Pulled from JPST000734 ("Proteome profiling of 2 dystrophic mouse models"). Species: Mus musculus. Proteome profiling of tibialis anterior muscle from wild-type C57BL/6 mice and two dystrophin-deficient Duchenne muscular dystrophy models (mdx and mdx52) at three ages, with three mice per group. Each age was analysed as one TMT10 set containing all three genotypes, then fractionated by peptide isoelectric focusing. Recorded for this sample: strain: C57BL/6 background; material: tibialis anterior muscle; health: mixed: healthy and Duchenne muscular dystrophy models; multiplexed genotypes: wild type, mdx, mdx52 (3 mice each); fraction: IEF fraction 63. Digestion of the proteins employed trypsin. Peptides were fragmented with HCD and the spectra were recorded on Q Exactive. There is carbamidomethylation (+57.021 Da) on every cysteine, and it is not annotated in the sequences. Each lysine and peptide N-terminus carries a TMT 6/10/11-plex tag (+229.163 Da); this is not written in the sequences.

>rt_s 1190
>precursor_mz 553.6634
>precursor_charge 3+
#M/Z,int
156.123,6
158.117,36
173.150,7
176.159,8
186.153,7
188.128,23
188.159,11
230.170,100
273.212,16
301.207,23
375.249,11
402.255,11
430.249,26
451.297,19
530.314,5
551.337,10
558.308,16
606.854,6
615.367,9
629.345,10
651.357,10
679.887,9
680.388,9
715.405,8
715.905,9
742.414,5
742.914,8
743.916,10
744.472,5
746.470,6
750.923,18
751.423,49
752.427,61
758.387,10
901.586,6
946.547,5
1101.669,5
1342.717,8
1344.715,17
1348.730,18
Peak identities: y4 = 901.586, y4(2+) = 451.297, y6 = 1101.669, y6(2+) = 551.337, y7(2+) = 615.367, y8(2+) = 679.887, b1 = 301.207, b2 = 430.249, b3 = 558.308, b4 = 629.345, b5 = 758.387, y7-NH3(2+) = 606.854, a1 = 273.212, a2 = 402.255, a3 = 530.314, tag ion = 230.170, y8(2+) 13C = 680.388
Candidate: AEQAEAD[Dehydrated]KK
Probability correct: 90%
Precursor mass error: +4.6 ppm
Intensity explained: 46%
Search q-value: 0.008